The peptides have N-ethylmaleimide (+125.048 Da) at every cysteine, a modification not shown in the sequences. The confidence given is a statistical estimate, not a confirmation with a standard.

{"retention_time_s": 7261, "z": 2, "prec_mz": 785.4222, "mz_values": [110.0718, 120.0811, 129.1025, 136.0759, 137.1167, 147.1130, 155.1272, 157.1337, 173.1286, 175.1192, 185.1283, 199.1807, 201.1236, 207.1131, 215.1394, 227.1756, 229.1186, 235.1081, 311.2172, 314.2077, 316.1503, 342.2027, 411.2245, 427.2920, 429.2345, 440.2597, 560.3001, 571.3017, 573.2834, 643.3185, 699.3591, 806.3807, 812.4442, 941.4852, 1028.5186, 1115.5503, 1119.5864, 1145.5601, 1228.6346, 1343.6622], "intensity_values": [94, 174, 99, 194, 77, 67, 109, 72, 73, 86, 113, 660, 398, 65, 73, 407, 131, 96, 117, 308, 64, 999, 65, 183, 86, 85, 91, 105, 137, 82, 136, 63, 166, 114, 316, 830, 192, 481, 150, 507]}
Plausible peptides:
1. LLDISSELQMEGVK(+8), probability 0.99
Modifications: a heavy SILAC label on K14 | Chemical formula: C61[13C]6H116N14[15N]2O24S | Calculated mass: 1568.8211 Da | Share of listed intensity explained: 71% | Backbone bonds with an ion: 11 of 13 | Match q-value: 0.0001 | Observed mass: 1568.830 Da
Labelled peaks: 155.1272 -> y1, 311.2172 -> y3, 440.2597 -> y4, 571.3017 -> y5, 699.3591 -> y6, 812.4442 -> y7, 941.4852 -> y8, 1028.5186 -> y9, 1115.5503 -> y10, 1228.6346 -> y11, 1343.6622 -> y12, 227.1756 -> b2, 342.2027 -> b3, 137.1167 -> y1-H2O, 199.1807 -> a2, 314.2077 -> a3, 173.1286 -> internal-IS-CO, 201.1236 -> internal-IS, 229.1186 -> internal-LD, 316.1503 -> internal-DIS, 429.2345 -> internal-LDIS

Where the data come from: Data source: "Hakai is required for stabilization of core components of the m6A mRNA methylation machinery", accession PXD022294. Material from Drosophila melanogaster was analysed. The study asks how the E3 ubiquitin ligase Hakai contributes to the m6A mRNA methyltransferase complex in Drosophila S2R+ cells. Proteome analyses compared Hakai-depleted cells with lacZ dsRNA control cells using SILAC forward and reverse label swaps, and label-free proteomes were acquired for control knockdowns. The sample: strain: S2R+; material: cells; silac mix: Hakai knockdown (heavy) vs lacZ control knockdown (light), forward. Digestion was done with trypsin. MS2 spectra: HCD, acquired on Q Exactive Plus.